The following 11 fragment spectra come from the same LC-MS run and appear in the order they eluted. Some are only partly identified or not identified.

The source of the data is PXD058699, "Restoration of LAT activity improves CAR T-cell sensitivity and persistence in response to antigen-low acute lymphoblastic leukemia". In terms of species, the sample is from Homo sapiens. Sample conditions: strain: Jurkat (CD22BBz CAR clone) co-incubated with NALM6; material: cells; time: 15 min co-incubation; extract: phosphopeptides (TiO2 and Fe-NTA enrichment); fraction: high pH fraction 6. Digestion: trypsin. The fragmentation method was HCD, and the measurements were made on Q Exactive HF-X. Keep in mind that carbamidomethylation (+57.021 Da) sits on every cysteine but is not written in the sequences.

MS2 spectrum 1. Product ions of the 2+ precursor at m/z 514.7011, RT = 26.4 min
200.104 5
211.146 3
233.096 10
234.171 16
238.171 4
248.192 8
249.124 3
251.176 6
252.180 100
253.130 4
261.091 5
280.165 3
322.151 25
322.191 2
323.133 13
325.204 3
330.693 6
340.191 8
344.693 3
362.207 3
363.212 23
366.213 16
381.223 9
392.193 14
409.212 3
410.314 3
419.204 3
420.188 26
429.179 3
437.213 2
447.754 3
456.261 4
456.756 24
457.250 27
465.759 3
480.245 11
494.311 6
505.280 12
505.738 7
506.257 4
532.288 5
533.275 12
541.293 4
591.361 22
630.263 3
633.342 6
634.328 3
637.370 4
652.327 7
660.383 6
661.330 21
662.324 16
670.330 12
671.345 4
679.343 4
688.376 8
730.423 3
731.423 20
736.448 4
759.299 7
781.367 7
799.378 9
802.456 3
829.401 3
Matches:
#1 MEES(+79.97)FSSK(+4.03) - 75%
#2 MEESFS(+79.97)SK(+4.03) - 5%
These differ only in where the modification sits.
Source protein: Lamina-associated polypeptide 2, isoforms beta/gamma (TMPO, P42167)
Position in protein: 382-389
Organism: Homo sapiens
Neutral mass: 1027.388 Da
Peak assignments for the leading candidate: {"a2": 233.096, "y2": 238.171, "b2": 261.091, "y3": 325.204, "y5-H3PO4": 541.293, "y6-H3PO4": 670.330, "y7-H3PO4": 799.378}

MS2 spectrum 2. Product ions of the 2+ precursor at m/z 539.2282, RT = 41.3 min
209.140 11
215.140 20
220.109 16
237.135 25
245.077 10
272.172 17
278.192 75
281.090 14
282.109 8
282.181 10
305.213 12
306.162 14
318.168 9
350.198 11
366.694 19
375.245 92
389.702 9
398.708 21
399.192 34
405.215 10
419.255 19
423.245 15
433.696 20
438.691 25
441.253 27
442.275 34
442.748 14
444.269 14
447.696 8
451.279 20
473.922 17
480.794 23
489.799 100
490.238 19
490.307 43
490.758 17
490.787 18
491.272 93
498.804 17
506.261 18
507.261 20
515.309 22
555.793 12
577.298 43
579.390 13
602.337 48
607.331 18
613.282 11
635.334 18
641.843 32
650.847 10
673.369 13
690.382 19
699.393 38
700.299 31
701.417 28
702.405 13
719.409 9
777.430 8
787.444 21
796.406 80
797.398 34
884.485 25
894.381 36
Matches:
#1 LS(+79.97)PSAS(+79.97)PPR(+6.02) - 99%
Chemical formula: C33[13C]6H68N12O19P2
Precursor mass error: +1.7 ppm
Share of listed intensity explained: 23%
Source protein: Serine/arginine repetitive matrix protein 1 (SRRM1, Q8IYB3)
Position in protein: 388-396
Organism: Homo sapiens
Neutral mass: 1076.442 Da
Peak assignments: {"y2": 278.192, "b2": 281.090, "y7-H3PO4^2": 350.198, "y3": 375.245, "y8-H3PO4^2": 433.696, "y4-H3PO4": 444.269, "precursor-H3PO4^2": 490.238, "y5-H3PO4": 515.309, "y6-H3PO4": 602.337, "y5": 613.282, "y7-H3PO4": 699.393}

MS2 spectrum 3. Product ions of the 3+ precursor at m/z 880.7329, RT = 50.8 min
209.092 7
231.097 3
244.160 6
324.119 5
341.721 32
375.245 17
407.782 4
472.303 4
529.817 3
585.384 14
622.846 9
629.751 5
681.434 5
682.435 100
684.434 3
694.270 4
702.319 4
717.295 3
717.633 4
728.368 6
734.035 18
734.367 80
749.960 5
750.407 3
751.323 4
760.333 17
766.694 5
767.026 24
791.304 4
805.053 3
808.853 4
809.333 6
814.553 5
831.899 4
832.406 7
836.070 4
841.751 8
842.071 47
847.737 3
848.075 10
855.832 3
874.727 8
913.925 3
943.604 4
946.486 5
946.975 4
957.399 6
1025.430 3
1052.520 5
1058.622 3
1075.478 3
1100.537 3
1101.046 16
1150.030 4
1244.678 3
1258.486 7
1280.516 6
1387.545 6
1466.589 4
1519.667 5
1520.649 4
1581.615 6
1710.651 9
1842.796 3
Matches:
#1 EPDPPDDR(+6.02)DAS(+79.97)DGEDEK(+4.03)PPLPPR(+6.02) - 90%
Chemical formula: C94[13C]12H159[2H]4N30O46P
Precursor mass error: +1.5 ppm
Share of listed intensity explained: 46%
Source protein: Phosphatidylinositol 3,4,5-trisphosphate 5-phosphatase 2 (INPPL1, O15357)
Position in protein: 122-144
Organism: Homo sapiens
Neutral mass: 2639.177 Da
Peak assignments: {"b2-H2O": 209.092, "b3-H2O": 324.119, "y6^2": 341.721, "y3": 375.245, "y7^2": 407.782, "y8^2": 472.303, "y9^2": 529.817, "y5": 585.384, "y11^2": 622.846, "y6": 682.435, "internal PPDDR(+6.02)D": 702.319, "y20^3": 767.026, "y7": 814.553, "precursor-H3PO4^3": 848.075, "precursor-H2O^3": 874.727, "y8": 943.604, "y17-H3PO4^2": 946.486, "b9-H2O": 1025.430, "y19-H3PO4^2": 1052.520, "y9": 1058.622, "y20-H3PO4^2": 1101.046, "y20^2": 1150.030, "y11": 1244.678}

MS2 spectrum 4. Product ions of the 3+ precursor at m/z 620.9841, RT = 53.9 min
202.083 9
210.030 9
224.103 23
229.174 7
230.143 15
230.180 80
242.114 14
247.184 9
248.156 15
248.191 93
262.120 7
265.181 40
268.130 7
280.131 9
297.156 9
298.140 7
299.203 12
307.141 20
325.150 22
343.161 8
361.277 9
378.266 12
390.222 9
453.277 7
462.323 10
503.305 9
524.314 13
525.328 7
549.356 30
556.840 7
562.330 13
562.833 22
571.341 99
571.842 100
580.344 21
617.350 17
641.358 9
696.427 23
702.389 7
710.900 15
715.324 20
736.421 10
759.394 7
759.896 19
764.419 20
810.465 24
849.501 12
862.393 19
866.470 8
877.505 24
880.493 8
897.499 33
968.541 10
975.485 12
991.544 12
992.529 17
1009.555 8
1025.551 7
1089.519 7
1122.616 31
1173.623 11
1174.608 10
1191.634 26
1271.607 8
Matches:
#1 GPSTPK(+4.03)S(+79.97)PGASNFSTLPK(+4.03) - 99%
Chemical formula: C78H118[2H]8N21O29P
Precursor mass error: +1.9 ppm
Share of listed intensity explained: 41%
Source protein: Ubiquitin carboxyl-terminal hydrolase 15 (USP15, Q9Y4E8)
Position in protein: 223-240
Organism: Homo sapiens
Neutral mass: 1859.930 Da
Peak assignments: {"b3-H2O": 224.103, "y2-H2O": 230.180, "b3": 242.114, "y2": 248.191, "b4-H2O": 325.150, "b4": 343.161, "y3": 361.277, "y4": 462.323, "y5": 549.356, "b7-H3PO4": 641.358, "y6": 696.427, "y14-H3PO4^2": 710.900, "y14^2": 759.896, "y7": 810.465, "b10-H3PO4": 866.470, "y8": 897.499, "y9": 968.541, "y10": 1025.551, "y11": 1122.616, "y12-H3PO4": 1191.634, "y12-H2O": 1271.607}

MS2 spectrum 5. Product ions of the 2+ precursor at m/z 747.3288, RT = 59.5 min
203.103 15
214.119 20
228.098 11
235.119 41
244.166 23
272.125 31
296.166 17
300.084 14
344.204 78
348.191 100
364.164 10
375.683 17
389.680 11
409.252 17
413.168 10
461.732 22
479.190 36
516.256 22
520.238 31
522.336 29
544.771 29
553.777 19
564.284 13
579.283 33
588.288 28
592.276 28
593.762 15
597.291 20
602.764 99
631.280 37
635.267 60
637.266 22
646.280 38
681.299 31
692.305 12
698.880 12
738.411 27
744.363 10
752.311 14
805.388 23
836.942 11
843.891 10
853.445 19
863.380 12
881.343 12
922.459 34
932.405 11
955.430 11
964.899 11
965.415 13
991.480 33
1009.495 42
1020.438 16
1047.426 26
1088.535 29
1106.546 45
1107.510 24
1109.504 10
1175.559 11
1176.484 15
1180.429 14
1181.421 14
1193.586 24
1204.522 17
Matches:
#1 TTSPSS(+79.97)DTDLLDR(+6.02) - 98%
Chemical formula: C50[13C]6H95N16O29P
Precursor mass error: +2.7 ppm
Share of listed intensity explained: 34%
Source protein: PHD finger protein 12 (PHF12, Q96QT6)
Position in protein: 129-141
Organism: Homo sapiens
Neutral mass: 1492.643 Da
Peak assignments: {"b2": 203.103, "b3-H2O": 272.125, "y2": 296.166, "y3": 409.252, "y8-H3PO4^2": 461.732, "y4": 522.336, "y10-H3PO4^2": 553.777, "y10-H2O^2": 593.762, "y11-H3PO4^2": 597.291, "y10^2": 602.764, "y11^2": 646.280, "y6": 738.411, "y7": 853.445, "y8-H3PO4": 922.459, "y9-H3PO4": 1009.495, "y8": 1020.438, "y10-H3PO4": 1106.546, "y11-H3PO4": 1193.586, "y10": 1204.522}

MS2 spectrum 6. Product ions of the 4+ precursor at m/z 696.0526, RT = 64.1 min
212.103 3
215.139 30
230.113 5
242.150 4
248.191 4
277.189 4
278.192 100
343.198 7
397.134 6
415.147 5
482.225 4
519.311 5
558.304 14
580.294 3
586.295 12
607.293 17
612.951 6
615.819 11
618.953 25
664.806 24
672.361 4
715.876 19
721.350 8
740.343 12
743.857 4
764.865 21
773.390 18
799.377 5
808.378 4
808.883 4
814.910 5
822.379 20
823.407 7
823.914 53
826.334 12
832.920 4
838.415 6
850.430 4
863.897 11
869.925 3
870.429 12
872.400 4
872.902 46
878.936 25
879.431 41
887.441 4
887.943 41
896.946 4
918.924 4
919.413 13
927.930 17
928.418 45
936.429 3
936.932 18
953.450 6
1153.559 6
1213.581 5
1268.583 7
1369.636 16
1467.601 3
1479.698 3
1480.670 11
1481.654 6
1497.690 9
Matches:
#1 TAHNSEADLEES(+79.97)FNEHELEPSSPK(+4.03) - 40%
#2 TAHNSEADLEESFNEHELEPSS(+79.97)PK(+4.03) - 15%
#3 TAHNSEADLEESFNEHELEPS(+79.97)SPK(+4.03) - 5%
These differ only in where the modification sits.
Neutral mass: 2780.181 Da
Peak assignments for the leading candidate: {"y2": 248.191, "y5": 519.311, "y13-H3PO4^2": 743.857, "y14-H3PO4^2": 808.378, "y14-H3PO4^2 iso1": 808.883, "b8": 826.334, "y15-H3PO4^2": 872.902}

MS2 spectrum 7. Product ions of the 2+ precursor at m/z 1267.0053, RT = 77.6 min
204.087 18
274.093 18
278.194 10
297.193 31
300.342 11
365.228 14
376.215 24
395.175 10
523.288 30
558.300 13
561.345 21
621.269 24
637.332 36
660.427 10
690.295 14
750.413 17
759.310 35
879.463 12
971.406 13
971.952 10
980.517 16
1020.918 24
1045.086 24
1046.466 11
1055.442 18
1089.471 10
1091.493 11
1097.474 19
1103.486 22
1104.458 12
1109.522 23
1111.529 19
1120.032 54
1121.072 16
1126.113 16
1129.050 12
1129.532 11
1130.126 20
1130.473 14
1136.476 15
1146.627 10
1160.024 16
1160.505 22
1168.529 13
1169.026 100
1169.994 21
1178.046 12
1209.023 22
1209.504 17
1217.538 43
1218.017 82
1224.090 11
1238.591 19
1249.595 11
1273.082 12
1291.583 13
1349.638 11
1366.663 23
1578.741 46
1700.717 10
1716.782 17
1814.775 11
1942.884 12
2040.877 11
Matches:
#1 KVS(+79.97)PES(+79.97)S(+79.97)PDQEETEINFTQK - 60%
Neutral mass: 2531.996 Da
Peak assignments: {"b3-H3PO4": 297.193, "y3": 376.215, "b3": 395.175, "y4": 523.288, "b5": 621.269, "y5": 637.332, "b6-H3PO4": 690.295, "y6": 750.413, "y7": 879.463, "y8": 980.517, "y17-H3PO4^2": 1020.918, "precursor-H3PO4^2": 1218.017, "y10": 1238.591, "y11-NH3": 1349.638, "y11": 1366.663, "y13": 1578.741, "y15-H3PO4": 1814.775, "y17-H3PO4": 2040.877}

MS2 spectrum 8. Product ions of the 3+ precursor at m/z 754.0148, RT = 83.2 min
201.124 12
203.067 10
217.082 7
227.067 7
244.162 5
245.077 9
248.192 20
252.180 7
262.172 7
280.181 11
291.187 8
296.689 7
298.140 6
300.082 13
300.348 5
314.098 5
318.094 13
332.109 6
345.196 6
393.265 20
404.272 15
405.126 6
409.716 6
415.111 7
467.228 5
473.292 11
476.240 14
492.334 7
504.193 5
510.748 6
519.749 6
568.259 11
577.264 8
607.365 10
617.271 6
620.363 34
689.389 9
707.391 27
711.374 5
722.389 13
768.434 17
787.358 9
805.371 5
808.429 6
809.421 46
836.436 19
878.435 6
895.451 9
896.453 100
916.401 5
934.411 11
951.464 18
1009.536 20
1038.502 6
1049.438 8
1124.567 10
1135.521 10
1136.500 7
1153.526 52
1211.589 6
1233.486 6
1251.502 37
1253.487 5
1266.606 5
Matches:
#1 R(+6.02)QLS(+79.97)FSEDSDLSSDDVLEK(+4.03) - 98%
Chemical formula: C84[13C]6H141[2H]4N24O41P
Precursor mass error: +1.6 ppm
Share of listed intensity explained: 79%
Source protein: [F-actin]-monooxygenase MICAL3 (MICAL3, Q7RTP6)
Position in protein: 1789-1807
Organism: Homo sapiens
Neutral mass: 2259.023 Da
Peak assignments: {"internal LS": 201.124, "internal DS": 203.067, "internal SE": 217.082, "internal ED-H2O": 227.067, "internal ED": 245.077, "y2-H2O": 262.172, "y2": 280.181, "b2": 291.187, "internal DSD-H2O": 300.082, "internal SED-H2O": 314.098, "internal DSD": 318.094, "internal SED": 332.109, "y3": 393.265, "b3": 404.272, "internal SSDD": 405.126, "b4-H3PO4": 473.292, "b8-H3PO4^2": 476.240, "y4": 492.334, "b9-H3PO4^2": 519.749, "b10-H3PO4^2": 577.264, "y5": 607.365, "b5-H3PO4": 620.363, "b6-H3PO4": 707.391, "y6": 722.389, "b6-H2O": 787.358, "b6": 805.371, "y7": 809.421, "b7-H3PO4": 836.436, "y8-H2O": 878.435, "y8": 896.453, "b7-H2O": 916.401, "b7": 934.411, "b8-H3PO4": 951.464, "y9": 1009.536, "b9-H3PO4": 1038.502, "b8": 1049.438, "y10": 1124.567, "b10-H3PO4": 1153.526, "y11": 1211.589, "b10-H2O": 1233.486, "b10": 1251.502, "b11-H3PO4": 1266.606}

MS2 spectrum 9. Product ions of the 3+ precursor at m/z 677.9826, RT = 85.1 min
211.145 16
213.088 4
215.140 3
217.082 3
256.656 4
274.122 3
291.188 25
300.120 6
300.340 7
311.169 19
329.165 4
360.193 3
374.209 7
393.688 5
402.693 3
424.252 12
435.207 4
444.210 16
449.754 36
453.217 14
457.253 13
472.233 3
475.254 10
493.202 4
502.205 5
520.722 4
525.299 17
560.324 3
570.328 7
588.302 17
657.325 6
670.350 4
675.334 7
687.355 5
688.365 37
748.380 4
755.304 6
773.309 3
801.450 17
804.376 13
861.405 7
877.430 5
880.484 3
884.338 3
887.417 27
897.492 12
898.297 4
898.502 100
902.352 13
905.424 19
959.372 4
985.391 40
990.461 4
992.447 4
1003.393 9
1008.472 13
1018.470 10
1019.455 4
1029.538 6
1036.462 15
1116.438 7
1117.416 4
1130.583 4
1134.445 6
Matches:
#1 R(+6.02)QPS(+79.97)MSETMPLYTLCK(+4.03) - 98%
Chemical formula: C76[13C]6H133[2H]4N22O29PS3
Precursor mass error: -0.7 ppm
Share of listed intensity explained: 73%
Source protein: RNA polymerase II subunit A C-terminal domain phosphatase (CTDP1, Q9Y5B0)
Position in protein: 836-851
Organism: Homo sapiens
Neutral mass: 2030.926 Da
Peak assignments: {"internal PL": 211.145, "internal TL": 215.140, "internal SE": 217.082, "internal LC": 274.122, "b2": 291.188, "y2": 311.169, "internal PLY": 374.209, "b7-H3PO4^2": 402.693, "y3": 424.252, "y7^2": 449.754, "b8-H3PO4^2": 453.217, "internal PLYT": 475.254, "b8-H2O^2": 493.202, "b8^2": 502.205, "y4": 525.299, "b5-H3PO4": 588.302, "y5-H2O": 670.350, "b6-H3PO4": 675.334, "y5": 688.365, "b6-H2O": 755.304, "b6": 773.309, "y6": 801.450, "b7-H3PO4": 804.376, "y7-H2O": 880.484, "b7-H2O": 884.338, "y7": 898.502, "b7": 902.352, "b8-H3PO4": 905.424, "b8-H2O": 985.391, "b8": 1003.393, "y8": 1029.538, "b9-H3PO4": 1036.462, "b9-H2O": 1116.438, "b9-NH3": 1117.416, "y9": 1130.583, "b9": 1134.445}

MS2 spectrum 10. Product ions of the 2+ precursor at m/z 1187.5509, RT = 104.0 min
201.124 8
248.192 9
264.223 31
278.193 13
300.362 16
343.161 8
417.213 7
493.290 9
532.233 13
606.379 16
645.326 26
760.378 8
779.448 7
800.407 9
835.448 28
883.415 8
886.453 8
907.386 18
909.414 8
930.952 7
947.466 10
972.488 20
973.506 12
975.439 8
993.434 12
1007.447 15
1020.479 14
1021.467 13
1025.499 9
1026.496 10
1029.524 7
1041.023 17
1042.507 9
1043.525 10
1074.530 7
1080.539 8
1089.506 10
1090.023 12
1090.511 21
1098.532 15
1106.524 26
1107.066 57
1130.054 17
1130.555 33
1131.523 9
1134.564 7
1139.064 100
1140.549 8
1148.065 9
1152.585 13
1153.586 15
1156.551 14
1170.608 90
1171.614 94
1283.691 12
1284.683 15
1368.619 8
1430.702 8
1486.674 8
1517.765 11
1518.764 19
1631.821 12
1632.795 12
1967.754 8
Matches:
#1 GYLT(+79.97)DLNSM(+15.99)IPTHGGDINDIK(+4.03) - 98%
Chemical formula: C98H153[2H]4N26O38PS
Precursor mass error: +0.5 ppm
Share of listed intensity explained: 40%
Source protein: Pre-mRNA-processing factor 6 (PRPF6, O94906)
Position in protein: 272-292
Organism: Homo sapiens
Neutral mass: 2373.087 Da
Peak assignments: {"y2": 264.223, "internal DLN": 343.161, "b4-H3PO4": 417.213, "y4": 493.290, "b5-H3PO4": 532.233, "y5": 606.379, "b6-H3PO4": 645.326, "y8": 835.448, "b9-H3PO4": 993.434, "b10-H3PO4": 1106.524, "y11-H2O": 1152.585, "y11-NH3": 1153.586, "y11": 1170.608, "y11 iso1": 1171.614, "y12": 1283.691, "y14": 1517.765, "y14 iso1": 1518.764, "y15": 1631.821}

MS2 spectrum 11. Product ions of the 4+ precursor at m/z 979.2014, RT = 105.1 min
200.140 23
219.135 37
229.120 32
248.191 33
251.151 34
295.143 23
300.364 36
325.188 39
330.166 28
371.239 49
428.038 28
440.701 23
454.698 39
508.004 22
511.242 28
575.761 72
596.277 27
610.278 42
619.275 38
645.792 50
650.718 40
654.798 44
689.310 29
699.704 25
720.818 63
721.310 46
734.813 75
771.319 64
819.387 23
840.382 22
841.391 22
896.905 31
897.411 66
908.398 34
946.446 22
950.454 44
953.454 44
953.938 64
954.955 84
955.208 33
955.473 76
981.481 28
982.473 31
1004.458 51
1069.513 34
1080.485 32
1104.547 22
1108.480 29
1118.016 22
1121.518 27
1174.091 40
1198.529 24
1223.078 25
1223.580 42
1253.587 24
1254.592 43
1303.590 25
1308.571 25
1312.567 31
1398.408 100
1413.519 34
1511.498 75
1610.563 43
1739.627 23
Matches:
#1 DREGPTDHLESACPLNLPLQNN(+0.98)HTAADMY(+79.97)LSPVR selected as M+1 - 40%
#2 DREGPTDHLESACPLNLPLQN(+0.98)NHTAADMY(+79.97)LSPVR selected as M+1 - 40%
#3 DREGPTDHLESACPLNLPLQ(+0.98)NNHTAADMY(+79.97)LSPVR selected as M+1 - 10%
Source protein: Retinoblastoma-associated protein (RB1, P06400)
Position in protein: 578-611
Organism: Homo sapiens
Neutral mass: 3912.776 Da (M+1 peak)
Peak assignments for the leading candidate: {"internal PLN": 325.188, "internal LES": 330.166, "y3": 371.239, "b8^2": 454.698, "b9^2": 511.242, "b10^2": 575.761, "b11-H2O^2": 610.278, "b11^2": 619.275, "b12-H2O^2": 645.792, "b12^2": 654.798, "y12^2": 720.818, "b13^2": 734.813, "b7": 771.319, "b16^2": 896.905, "b16^2 iso1": 897.411, "b8": 908.398, "b17^2": 953.454, "y17^2": 1004.458, "y19^2": 1118.016, "y21^2": 1223.078, "y21^2 iso1": 1223.580, "y11": 1303.590, "b12": 1308.571}